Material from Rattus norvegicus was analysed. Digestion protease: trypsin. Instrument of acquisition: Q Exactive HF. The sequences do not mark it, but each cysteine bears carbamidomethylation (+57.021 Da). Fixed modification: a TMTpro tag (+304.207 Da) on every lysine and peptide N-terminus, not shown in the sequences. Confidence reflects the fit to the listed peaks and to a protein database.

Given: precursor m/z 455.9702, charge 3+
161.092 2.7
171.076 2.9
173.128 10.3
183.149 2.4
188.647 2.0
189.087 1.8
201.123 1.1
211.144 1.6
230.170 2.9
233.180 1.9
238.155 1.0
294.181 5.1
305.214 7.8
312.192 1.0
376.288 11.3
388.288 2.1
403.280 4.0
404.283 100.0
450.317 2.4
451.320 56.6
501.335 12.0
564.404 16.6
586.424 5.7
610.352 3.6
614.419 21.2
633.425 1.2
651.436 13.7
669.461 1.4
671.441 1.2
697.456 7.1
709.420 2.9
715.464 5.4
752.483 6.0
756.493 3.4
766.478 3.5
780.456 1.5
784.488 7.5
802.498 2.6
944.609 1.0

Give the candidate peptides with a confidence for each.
{"VPLTSLK": "high, 99%"}

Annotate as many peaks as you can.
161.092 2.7 [TS-CO internal]
171.076 2.9 [TS-H2O internal]
173.128 10.3 [SL-CO internal]
183.149 2.4 [PL-CO internal]
188.647 2.0 [n/a]
189.087 1.8 [TS internal]
201.123 1.1 [SL internal]
211.144 1.6 [PL internal]
230.170 2.9 [n/a]
233.180 1.9 [n/a]
238.155 1.0 [n/a]
294.181 5.1 [PLT-H2O internal]
305.214 7.8 [cleaved tag]
312.192 1.0 [PLT internal]
376.288 11.3 [a1]
388.288 2.1 [n/a]
403.280 4.0 [n/a]
404.283 100.0 [b1]
450.317 2.4 [n/a]
451.320 56.6 [y1]
501.335 12.0 [b2]
564.404 16.6 [y2]
586.424 5.7 [a3]
610.352 3.6 [n/a]
614.419 21.2 [b3]
633.425 1.2 [y3-H2O]
651.436 13.7 [y3]
669.461 1.4 [n/a]
671.441 1.2 [n/a]
697.456 7.1 [b4-H2O]
709.420 2.9 [n/a]
715.464 5.4 [b4]
752.483 6.0 [y4]
756.493 3.4 [n/a]
766.478 3.5 [n/a]
780.456 1.5 [n/a]
784.488 7.5 [b5-H2O]
802.498 2.6 [b5]
944.609 1.0 [y6-H2O]

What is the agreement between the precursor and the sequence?
The expected m/z is 455.9702, making the error 0.0 ppm.

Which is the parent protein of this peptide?
WD repeat-containing protein 37 (Wdr37, A0ABK0LE87), residues 274 to 280.